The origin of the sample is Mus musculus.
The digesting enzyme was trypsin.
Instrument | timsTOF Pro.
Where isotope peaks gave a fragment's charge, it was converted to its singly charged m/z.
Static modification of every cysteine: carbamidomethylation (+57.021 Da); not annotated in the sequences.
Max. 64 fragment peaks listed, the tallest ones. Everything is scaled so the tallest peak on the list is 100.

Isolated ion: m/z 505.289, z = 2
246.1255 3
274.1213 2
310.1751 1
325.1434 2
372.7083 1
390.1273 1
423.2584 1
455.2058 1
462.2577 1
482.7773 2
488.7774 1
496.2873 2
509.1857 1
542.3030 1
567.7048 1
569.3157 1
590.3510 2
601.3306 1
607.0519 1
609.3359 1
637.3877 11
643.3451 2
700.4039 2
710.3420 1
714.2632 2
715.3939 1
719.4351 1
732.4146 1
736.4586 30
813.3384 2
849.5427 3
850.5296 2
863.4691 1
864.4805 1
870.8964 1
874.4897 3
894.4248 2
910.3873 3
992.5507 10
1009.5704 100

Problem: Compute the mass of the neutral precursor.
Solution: By the relation M = (m/z − 1.00728) × 2, M is 1008.563 Da.

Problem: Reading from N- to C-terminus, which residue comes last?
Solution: K = lysine.

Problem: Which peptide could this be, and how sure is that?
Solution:
* CLVK(hib)IYK - 90%

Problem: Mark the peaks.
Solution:
a2+: 246.1255
b2+: 274.1213
y2+: 310.1751
y3+: 423.2584
precursor-H2O++: 496.2873
b4-H2O+: 569.3157
int VK(hib)IY: 590.3510
y4+: 637.3877
b5+: 700.4039
y5-NH3+: 719.4351
y5+: 736.4586
y6+: 849.5427
b6+: 863.4691
precursor+: 1009.5704

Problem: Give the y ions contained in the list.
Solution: y2, y3, y4, y5 and y6.

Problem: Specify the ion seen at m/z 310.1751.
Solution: m/z 310.1751 is identified as y2+, representing the last 2 residues (YK), charge 1+.

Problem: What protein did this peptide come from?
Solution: ADP/ATP translocase 2 (Slc25a5, P51881), residues 160 to 166.

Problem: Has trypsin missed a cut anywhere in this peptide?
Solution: Missed cleavages: none.